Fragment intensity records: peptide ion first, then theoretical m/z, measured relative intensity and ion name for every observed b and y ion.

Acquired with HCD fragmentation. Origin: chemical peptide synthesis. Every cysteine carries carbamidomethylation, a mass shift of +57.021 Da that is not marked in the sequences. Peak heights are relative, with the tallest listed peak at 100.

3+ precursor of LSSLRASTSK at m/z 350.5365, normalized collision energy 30
147.113(30%) y1
201.123(7%) b2
234.145(20%) y2
325.185(2%) y6^2+
335.193(4%) y3
381.727(4%) y7^2+
422.225(2%) y4
425.243(33%) y8^2+
468.759(100%) y9^2+
493.262(5%) y5
649.363(3%) y6
849.479(1%) y8

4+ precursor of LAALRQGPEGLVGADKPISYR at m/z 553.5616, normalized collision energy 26
185.128(18%) b2
256.166(4%) b3
318.179(2%) y5^2+
382.227(4%) y6^2+
475.259(1%) y8^2+
497.277(4%) b10^2+
501.272(2%) y14^3+
503.769(13%) y9^2+
553.304(21%) y10^2+
553.819(19%) b11^2+
609.846(1%) y11^2+
614.999(6%) y17^3+
635.351(12%) y5
638.356(7%) y12^2+
652.694(14%) y18^3+
676.373(100%) y19^3+
700.052(59%) y20^3+
702.878(1%) y13^2+
710.431(2%) b7
751.404(2%) y14^2+
763.446(1%) y6
878.473(1%) y7
993.548(4%) b10
1006.532(4%) y9
1106.632(2%) b11

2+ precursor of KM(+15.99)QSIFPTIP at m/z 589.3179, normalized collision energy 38
116.071(100%) y1
229.155(8%) y2
276.138(4%) b2
376.194(1%) b6^2+
404.196(3%) b3
491.228(4%) b4
604.312(25%) b5
751.381(32%) b6
949.481(7%) b8